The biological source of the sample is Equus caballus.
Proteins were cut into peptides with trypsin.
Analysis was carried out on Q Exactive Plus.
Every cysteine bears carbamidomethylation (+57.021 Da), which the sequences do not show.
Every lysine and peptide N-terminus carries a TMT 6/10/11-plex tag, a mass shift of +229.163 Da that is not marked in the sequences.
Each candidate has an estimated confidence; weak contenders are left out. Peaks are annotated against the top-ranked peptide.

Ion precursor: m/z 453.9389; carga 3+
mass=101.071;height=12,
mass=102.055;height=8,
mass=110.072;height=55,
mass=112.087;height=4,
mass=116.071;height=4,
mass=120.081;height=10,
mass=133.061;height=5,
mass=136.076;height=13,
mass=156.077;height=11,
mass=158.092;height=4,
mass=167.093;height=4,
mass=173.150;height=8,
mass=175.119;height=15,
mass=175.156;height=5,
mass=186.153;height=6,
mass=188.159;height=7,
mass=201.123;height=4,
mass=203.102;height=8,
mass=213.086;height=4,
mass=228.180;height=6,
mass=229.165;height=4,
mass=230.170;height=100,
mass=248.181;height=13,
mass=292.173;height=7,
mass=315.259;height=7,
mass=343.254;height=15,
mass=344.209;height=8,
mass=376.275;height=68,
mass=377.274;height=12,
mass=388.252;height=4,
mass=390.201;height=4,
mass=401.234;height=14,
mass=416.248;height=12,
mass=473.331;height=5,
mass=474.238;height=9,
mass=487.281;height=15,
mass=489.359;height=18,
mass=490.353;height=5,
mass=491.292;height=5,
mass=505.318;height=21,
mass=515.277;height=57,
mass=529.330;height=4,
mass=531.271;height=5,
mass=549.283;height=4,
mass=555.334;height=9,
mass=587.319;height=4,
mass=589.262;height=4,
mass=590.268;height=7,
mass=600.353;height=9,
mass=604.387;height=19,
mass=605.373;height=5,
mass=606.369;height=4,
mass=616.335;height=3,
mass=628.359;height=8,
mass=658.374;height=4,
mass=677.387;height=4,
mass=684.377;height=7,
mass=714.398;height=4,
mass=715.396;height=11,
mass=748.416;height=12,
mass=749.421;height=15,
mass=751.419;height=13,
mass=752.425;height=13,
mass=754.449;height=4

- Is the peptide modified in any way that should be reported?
  No.

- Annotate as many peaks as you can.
  376.275 y1 +K
489.359 y2 +L
604.387 y3 +D
344.209 b1 +N
401.234 b2 +G
515.277 b3 +N
628.359 b4 +I
487.281 a3
101.071 imm(Q)
230.170 cleaved tag

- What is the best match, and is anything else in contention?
  - NGNIQDLK | almost certain, 99%